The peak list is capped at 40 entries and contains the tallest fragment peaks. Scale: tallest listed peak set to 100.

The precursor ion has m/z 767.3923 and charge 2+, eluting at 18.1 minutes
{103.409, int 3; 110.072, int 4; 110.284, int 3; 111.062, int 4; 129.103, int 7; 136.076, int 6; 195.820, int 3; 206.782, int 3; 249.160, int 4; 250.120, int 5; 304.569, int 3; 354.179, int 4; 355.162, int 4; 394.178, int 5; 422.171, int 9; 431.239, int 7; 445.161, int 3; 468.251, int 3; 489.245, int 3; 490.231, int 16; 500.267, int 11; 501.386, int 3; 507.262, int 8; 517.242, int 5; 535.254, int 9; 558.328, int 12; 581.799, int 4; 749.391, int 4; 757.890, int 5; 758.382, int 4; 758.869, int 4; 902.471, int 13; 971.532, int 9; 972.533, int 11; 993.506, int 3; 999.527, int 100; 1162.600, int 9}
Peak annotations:
- Imm-Y, 136.076
- b4-H2O, 354.179
- b4-NH3, 355.162
- int GSNY, 422.171
- y4, 431.239
- y10++, 500.267
- a5, 507.262
- b5-H2O, 517.242
- b5, 535.254
- y11++, 581.799
- precursor-H2O++, 758.382
- y9, 902.471
- y10, 999.527
- y11, 1162.600
Best hit: LGSNYPGETALGAQR, probability 0.90
PTMs: none | Chemical formula: C65H104N20O23 | Calculated mass: 1532.7583 Da | Precursor error: +7.6 ppm | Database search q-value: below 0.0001 | Source protein: Bacterial extracellular solute-binding protein (DEACI_4041, A0A8S0W5J7) | Position in protein: 263-277 | Residues whose order the peaks leave open: L1-N4, G7-L11, G12-R15

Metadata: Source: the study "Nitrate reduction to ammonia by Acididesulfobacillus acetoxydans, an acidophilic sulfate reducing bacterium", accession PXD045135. organism=Acididesulfobacillus acetoxydans. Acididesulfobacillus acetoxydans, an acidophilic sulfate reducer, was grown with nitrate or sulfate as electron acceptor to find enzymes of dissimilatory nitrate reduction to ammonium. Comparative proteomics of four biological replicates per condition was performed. The sample: strain: DSM 29876; material: cells; medium: anoxic basal medium with glycerol and yeast extract; time: mid-exponential phase; treatment: nitrate as electron acceptor (20 mM nitrate). Cleaved with trypsin. The fragmentation method was HCD, and the measurements were made on Orbitrap Exploris 480.